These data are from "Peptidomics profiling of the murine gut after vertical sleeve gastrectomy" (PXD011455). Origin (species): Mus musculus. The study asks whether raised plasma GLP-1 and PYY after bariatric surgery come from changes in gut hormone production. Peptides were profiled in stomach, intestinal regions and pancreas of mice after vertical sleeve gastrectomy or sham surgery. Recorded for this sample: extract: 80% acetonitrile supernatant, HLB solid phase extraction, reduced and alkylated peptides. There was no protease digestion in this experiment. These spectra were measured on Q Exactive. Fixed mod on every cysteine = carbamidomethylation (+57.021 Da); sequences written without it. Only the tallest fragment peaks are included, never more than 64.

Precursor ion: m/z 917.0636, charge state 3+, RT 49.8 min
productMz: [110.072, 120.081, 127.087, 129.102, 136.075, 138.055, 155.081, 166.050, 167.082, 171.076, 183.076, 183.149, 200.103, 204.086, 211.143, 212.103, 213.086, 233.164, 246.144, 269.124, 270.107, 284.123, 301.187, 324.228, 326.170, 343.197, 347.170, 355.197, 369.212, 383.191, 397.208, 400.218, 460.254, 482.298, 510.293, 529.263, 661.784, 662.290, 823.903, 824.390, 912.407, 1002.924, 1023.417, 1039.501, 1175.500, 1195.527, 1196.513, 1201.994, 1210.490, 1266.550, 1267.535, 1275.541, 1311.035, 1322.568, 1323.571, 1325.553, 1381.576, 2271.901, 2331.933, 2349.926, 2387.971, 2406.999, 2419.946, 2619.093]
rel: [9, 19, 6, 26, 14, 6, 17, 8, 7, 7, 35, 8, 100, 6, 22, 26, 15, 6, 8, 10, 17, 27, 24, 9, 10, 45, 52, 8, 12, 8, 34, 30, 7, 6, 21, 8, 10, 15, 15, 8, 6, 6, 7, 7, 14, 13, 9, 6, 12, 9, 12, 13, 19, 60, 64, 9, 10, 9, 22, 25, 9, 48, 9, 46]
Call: AQFLDTCCKAADKDTCFSTEGPNL
Conf.: 90%
Not ruled out: nothing close
PTMs: only the fixed ones
Elemental formula: C114H177N31O42S3
Calculated mass: 2748.1830 Da
Intensity explained: 43%
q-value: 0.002
From protein: Albumin (Alb, P07724)
Position in protein: 576-599
Taxon: Mus musculus
Measured neutral mass: 2748.169 Da
Residues the ladder does not order: A1-Q2, D5-A10, K13-T19, N23-L24
Peaks accounted for:
| m/z | ion |
|---|---|
| 120.081 | Imm-F |
| 183.076 | b2-NH3 |
| 200.103 | b2 |
| 246.144 | y2 |
| 269.124 | int(GPN) |
| 284.123 | int(EGP) |
| 326.170 | y3-NH3 |
| 343.197 | y3 |
| 347.170 | b3 |
| 383.191 | y4-NH3 |
| 400.218 | y4 |
| 460.254 | b4 |
| 529.263 | y5 |
| 1175.500 | b20 2+ |
| 1195.527 | b10 |
| 1201.994 | y21 2+ |
| 1266.550 | b11 |
| 1275.541 | y22 2+ |
| 1381.576 | b12 |
| 2271.901 | y20-H2O |
| 2331.933 | b20-H2O |
| 2406.999 | b21 |